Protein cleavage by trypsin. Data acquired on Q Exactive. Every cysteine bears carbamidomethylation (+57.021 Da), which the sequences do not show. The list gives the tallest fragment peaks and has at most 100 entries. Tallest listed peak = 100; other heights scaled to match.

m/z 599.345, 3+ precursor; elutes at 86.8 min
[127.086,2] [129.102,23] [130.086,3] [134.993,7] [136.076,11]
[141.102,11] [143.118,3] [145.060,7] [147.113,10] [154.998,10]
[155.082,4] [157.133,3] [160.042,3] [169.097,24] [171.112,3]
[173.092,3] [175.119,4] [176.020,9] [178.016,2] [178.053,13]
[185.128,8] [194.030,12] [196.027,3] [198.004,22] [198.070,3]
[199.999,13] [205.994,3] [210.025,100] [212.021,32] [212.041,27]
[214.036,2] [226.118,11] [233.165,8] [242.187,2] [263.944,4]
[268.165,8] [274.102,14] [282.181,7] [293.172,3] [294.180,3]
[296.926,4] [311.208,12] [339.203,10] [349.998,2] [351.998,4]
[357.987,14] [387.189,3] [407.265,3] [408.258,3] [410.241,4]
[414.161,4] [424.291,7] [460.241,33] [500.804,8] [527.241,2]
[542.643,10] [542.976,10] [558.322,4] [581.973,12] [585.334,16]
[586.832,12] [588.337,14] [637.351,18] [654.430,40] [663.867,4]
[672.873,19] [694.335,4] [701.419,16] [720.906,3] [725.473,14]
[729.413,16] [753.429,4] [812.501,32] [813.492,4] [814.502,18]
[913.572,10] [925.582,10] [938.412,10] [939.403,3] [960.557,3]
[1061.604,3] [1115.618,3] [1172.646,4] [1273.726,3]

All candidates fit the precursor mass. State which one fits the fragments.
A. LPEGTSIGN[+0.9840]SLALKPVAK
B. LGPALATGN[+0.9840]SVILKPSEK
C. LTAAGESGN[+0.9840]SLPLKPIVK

Answer: B
The number of matched b and y ions is 1 for A, 17 for B and 1 for C.

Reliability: confident
What each peak is: y1 +K (147.113), y4 +PSE (460.241), y5 +K (588.337), y6 +L (701.419), y7 +I (814.502), y8 +V (913.572), y9 2+ +S (500.804), y10 +N[+0.9840] (1115.618), y10 2+ (558.322), y11 +G (1172.646), y11 2+ (586.832), y12 2+ +T (637.351), y13 2+ +A (672.873), y14 2+ +L (729.413), y16 3+ +PA (542.643), b2 +LG (171.112), b3 +P (268.165), b4 +A (339.203), y1-H2O (129.102), y1-NH3 (130.086), y3-H2O 2+ (173.092), y13-H2O 2+ (663.867), y14-NH3 2+ (720.906), a2 (143.118), a4 (311.208), internal GPA (226.118), internal TGN[+0.9840] (274.102), internal PAL (282.181), y16 3+ isotope (542.976)